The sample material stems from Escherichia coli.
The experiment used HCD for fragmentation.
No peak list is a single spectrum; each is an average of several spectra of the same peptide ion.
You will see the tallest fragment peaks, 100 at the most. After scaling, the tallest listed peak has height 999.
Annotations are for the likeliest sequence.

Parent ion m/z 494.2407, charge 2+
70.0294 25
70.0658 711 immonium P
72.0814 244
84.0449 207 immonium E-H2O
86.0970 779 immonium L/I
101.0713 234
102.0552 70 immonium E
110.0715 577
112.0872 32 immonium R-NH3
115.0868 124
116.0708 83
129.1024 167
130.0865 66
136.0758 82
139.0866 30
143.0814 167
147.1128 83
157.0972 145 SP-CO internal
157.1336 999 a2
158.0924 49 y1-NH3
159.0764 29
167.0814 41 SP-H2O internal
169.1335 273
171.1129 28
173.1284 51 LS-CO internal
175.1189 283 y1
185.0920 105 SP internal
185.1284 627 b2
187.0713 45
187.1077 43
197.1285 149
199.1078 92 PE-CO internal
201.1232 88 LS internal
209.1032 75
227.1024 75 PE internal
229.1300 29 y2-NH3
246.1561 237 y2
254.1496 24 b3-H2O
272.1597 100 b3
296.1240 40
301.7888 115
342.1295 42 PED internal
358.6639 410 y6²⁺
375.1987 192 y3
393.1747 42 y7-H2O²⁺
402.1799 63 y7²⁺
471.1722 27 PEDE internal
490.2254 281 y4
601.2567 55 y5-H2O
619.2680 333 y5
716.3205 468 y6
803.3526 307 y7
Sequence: ALSPEDEAR
Match probability: 99%
Modifications: none
Monoisotopic mass: 986.4669 Da
Cleavages seen: 7 of 8
Source protein: Penicillin-binding protein activator LpoA (lpoA, P45464)
Protein positions: 423-431
Organism: Escherichia coli